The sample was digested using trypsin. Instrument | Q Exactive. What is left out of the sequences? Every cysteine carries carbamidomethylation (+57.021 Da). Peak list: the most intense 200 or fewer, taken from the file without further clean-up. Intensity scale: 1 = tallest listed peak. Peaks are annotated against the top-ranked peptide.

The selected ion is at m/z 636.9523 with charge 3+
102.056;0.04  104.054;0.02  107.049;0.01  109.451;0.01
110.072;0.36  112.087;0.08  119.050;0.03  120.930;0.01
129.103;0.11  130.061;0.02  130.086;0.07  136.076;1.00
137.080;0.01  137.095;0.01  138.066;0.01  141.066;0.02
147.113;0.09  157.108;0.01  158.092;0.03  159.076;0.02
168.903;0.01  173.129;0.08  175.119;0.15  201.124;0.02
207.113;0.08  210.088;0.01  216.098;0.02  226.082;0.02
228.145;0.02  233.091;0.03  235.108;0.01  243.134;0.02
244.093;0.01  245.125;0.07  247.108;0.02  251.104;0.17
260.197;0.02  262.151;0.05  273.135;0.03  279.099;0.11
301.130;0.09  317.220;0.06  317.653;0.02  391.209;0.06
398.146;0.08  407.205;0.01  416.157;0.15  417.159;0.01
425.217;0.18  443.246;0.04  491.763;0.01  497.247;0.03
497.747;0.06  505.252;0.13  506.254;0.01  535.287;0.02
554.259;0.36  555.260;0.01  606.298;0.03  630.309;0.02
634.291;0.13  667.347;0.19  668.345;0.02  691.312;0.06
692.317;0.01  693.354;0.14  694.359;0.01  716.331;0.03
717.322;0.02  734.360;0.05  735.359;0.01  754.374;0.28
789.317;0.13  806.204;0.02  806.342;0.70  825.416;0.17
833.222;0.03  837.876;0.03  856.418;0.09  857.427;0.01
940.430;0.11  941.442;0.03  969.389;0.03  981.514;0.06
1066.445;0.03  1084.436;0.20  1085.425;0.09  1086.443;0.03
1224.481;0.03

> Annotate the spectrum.
m/z 136.076: immonium Y
m/z 806.342: b(7)
m/z 554.259: y(4)
m/z 754.374: y(6)
m/z 1084.436: b(9)
m/z 667.347: y(5)
m/z 425.217: y(3)
m/z 825.416: y(7)
m/z 251.104: int(YS)
m/z 175.119: y(1)
m/z 634.291: b(5)
m/z 789.317: b(7)-NH3
m/z 505.252: b(4)
m/z 279.099: int(DY)
m/z 940.430: y(8)
m/z 173.129: int(SI-CO)
m/z 207.113: int(AY-CO)
m/z 112.087: immonium R-NH3
m/z 245.125: y(2)-NH3
m/z 691.312: b(6)
m/z 391.209: b(3)
m/z 262.151: y(2)
m/z 102.056: immonium E
m/z 1224.481: b(11)-H2O
m/z 158.092: y(1)-NH3
m/z 606.298: a(5)
m/z 233.091: int(YS-H2O)
m/z 201.124: int(SI)
m/z 668.345: y(5) 13C
m/z 216.098: int(NE-CO)
m/z 226.082: int(NE-H2O)
m/z 317.653: b(5)++
m/z 141.066: int(AS-H2O)
m/z 228.145: b(2)
m/z 243.134: int(IE)
m/z 159.076: int(AS)
m/z 235.108: int(AY)
m/z 407.205: y(3)-H2O
m/z 244.093: int(NE)
m/z 157.108: y(1)-H2O
m/z 555.260: y(4) 13C
m/z 692.317: b(6) 13C
m/z 137.080: immonium Y 13C
m/z 506.254: b(4) 13C

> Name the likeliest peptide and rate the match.
RAYNEGDYDASIEYSR
Conf.: 99%
Runners-up: none found

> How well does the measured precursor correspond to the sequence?
Calculated m/z 636.9501 implies an error of +3.4 ppm.

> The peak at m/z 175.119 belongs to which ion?
Ion: y(1). m/z: 175.119. Corresponds to the last residue (R), charge 1+.